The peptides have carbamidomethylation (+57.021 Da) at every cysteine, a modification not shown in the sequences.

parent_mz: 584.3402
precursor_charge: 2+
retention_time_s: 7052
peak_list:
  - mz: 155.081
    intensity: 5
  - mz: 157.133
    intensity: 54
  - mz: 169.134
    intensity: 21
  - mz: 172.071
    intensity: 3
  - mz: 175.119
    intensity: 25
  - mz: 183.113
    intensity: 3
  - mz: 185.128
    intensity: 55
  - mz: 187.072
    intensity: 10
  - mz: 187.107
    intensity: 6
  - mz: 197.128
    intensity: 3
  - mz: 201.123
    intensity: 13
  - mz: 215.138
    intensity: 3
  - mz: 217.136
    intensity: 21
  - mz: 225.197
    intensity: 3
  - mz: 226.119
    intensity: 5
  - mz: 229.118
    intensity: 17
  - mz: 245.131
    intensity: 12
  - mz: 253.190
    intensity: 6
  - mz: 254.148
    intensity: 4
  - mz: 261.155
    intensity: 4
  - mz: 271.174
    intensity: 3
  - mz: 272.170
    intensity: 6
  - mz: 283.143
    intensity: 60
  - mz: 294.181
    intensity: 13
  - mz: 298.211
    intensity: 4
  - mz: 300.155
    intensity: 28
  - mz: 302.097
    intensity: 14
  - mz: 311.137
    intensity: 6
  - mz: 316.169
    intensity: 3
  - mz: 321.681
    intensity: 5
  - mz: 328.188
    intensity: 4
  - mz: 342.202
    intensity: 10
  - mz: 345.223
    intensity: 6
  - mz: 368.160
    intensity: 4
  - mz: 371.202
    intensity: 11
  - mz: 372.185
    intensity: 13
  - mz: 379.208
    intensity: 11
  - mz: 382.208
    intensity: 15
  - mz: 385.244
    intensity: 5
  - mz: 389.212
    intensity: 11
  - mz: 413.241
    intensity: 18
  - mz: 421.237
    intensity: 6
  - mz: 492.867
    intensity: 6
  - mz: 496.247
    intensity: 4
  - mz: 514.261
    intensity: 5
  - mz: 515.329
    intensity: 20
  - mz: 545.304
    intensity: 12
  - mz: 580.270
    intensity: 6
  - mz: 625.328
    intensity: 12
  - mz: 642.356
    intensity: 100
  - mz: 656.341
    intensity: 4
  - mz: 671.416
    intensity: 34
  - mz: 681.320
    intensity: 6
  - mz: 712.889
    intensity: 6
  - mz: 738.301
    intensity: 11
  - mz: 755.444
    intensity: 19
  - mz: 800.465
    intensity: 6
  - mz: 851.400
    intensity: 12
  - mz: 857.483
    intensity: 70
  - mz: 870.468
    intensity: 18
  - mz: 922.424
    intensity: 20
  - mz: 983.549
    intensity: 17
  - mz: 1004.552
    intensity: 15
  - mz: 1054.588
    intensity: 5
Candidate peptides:
  IALDLPGVQNK, probability 0.99
Modifications: none; Chemical formula: C52H90N14O16; Explained intensity: 47%; Backbone bonds with an ion: 8 of 10; Protein: Fimbrial assembly protein PilQ (pilQ, P34750); Protein's organism: Pseudomonas aeruginosa; Neutral mass: 1166.666 Da; Residues the ladder does not order: G7-V8, N10-K11
Annotation: a2 at 157.133, b2 at 185.128, internal PGV at 254.148, y2 at 261.155, b3 at 298.211, internal ALD at 300.155, y6²⁺ at 321.681, internal LDL at 342.202, y3-H2O at 371.202, y3-NH3 at 372.185, internal PGVQ at 382.208, a4 at 385.244, y3 at 389.212, b4 at 413.241, internal PGVQN at 496.247, y5 at 545.304, y6-NH3 at 625.328, y6 at 642.356, y7 at 755.444, y8 at 870.468, y9 at 983.549, b10-NH3 at 1004.552, y10 at 1054.588
Further peaks fit a co-eluting peptide: YFGEGVGIAVR (2+), giving y1 at 175.119, b2 at 311.137, y3 at 345.223, b3 at 368.160, y5 at 515.329, y7 at 671.416, y8 at 800.465, y9 at 857.483

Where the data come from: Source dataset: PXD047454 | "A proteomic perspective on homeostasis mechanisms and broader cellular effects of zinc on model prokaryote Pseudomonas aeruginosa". Sample: Pseudomonas aeruginosa PAO1. Conditions of this sample: material: cells; medium: M9 minimal medium; time: 16 h (mid-log phase). The peptides result from digestion with trypsin. Instrument: Q Exactive.